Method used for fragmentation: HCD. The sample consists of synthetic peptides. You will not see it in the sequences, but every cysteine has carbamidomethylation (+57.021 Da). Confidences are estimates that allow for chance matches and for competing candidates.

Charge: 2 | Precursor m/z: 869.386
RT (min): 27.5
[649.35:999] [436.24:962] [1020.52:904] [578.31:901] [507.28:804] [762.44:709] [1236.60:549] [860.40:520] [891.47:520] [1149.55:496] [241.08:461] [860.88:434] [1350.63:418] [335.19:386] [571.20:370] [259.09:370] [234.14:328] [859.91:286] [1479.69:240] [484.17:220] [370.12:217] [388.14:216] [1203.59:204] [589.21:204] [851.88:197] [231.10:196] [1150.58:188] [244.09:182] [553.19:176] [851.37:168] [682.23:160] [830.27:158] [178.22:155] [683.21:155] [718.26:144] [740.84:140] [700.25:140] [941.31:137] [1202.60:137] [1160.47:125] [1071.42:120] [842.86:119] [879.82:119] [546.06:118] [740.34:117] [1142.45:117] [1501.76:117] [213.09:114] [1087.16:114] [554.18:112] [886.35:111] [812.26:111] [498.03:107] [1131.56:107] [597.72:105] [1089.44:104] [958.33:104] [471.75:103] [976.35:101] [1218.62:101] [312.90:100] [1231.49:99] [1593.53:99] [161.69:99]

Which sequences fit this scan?
EEENSEEELAAATTSK (99%)

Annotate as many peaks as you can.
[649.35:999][y7] [436.24:962][y4] [1020.52:904][y10] [578.31:901][y6] [507.28:804][y5] [762.44:709][y8] [1236.60:549][y12] [860.40:520][unknown] [891.47:520][y9] [1149.55:496][y11] [241.08:461][b2-H2O] [860.88:434][prec-NH3(2+)] [1350.63:418][y13] [335.19:386][y3] [571.20:370][b5-H2O] [259.09:370][b2] [234.14:328][y2] [859.91:286][unknown] [1479.69:240][y14] [484.17:220][b4-H2O] [370.12:217][b3-H2O] [388.14:216][b3] [1203.59:204][unknown] [589.21:204][b5] [851.88:197][unknown] [231.10:196][a2] [1150.58:188][unknown] [244.09:182][internal EN] [553.19:176][unknown] [851.37:168][unknown] [682.23:160][unknown] [830.27:158][b7-NH3] [178.22:155][unknown] [683.21:155][unknown] [718.26:144][b6] [740.84:140][y14(2+) M+1] [700.25:140][b6-H2O] [941.31:137][unknown] [1202.60:137][unknown] [1160.47:125][b10] [1071.42:120][b9-H2O] [842.86:119][unknown] [879.82:119][unknown] [546.06:118][unknown] [740.34:117][y14(2+)] [1142.45:117][b10-H2O] [1501.76:117][unknown] [213.09:114][unknown] [1087.16:114][unknown] [554.18:112][unknown] [886.35:111][unknown] [812.26:111][unknown] [498.03:107][unknown] [1131.56:107][y11-H2O] [597.72:105][unknown] [1089.44:104][b9] [958.33:104][b8-H2O] [471.75:103][unknown] [976.35:101][b8] [1218.62:101][unknown] [312.90:100][unknown] [1231.49:99][b11] [1593.53:99][unknown] [161.69:99][unknown]

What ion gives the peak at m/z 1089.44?
You are looking at b9 at m/z 1089.44, which corresponds to the first 9 residues (EEENSEEEL), charge 1+.